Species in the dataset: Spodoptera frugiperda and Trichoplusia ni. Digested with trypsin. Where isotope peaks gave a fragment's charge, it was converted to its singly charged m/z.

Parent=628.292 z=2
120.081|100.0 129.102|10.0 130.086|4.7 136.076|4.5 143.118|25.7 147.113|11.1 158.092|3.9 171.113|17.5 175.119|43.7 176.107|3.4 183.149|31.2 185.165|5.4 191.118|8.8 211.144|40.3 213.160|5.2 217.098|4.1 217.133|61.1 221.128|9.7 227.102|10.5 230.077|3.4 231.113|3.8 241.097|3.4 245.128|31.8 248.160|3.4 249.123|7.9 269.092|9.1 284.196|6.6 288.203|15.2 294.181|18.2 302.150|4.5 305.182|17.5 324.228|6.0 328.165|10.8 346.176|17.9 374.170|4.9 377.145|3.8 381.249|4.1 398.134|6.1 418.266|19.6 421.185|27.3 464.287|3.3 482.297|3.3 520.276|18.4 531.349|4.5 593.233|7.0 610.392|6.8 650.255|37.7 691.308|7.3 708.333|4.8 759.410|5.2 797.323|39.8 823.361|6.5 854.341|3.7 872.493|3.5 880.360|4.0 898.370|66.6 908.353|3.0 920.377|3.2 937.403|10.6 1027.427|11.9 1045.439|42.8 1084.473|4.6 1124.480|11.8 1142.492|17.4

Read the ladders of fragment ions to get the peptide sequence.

Precursor record: m/z 628.292 | charge 2+ | neutral mass 1254.569 Da.

y ladder from the C-terminus, baseline water + proton = 19.018:
y1 175.119: +156.101 = R
y3 421.185: +246.066 = perhaps D + M (order unknown)
y5 593.233: +172.048 = perhaps D + G (order unknown)
y6 650.255: +57.022 = G
y7 797.323: +147.068 = F
y8 898.370: +101.047 = T
y9 1045.439: +147.069 = F
y10 1142.492: +97.053 = P
Mass difference, last y ion to MH+: 113.08 = L/I

The steps fix LPFTFG(172.048 Da)(246.066 Da)R, where a mass stands for residues that they leave open. I and L are not distinguished.

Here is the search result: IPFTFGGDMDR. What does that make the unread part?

GD accounts for the 172.048 gap (calc. 172.048).
MD accounts for the 246.066 gap (calc. 246.067).
Total: 1254.570 Da calculated, 1254.569 Da from the precursor.

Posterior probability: 99%
Fragment matches:
y1 175.119
y3 421.185
y5 593.233
y6 650.255
y7 797.323
y8 898.370
y9 1045.439
y10 1142.492
b2 211.144
y1-NH3 158.092
y8-H2O 880.360
y9-H2O 1027.427
y10-H2O 1124.480
a2 183.149
internal PF-CO 217.133
internal FT-CO 221.128
internal GGD 230.077
internal FT-H2O 231.113
internal PF 245.128
internal FT 249.123
internal PFT-H2O 328.165
internal PFT 346.176
internal FGGD 377.145
imm F 120.081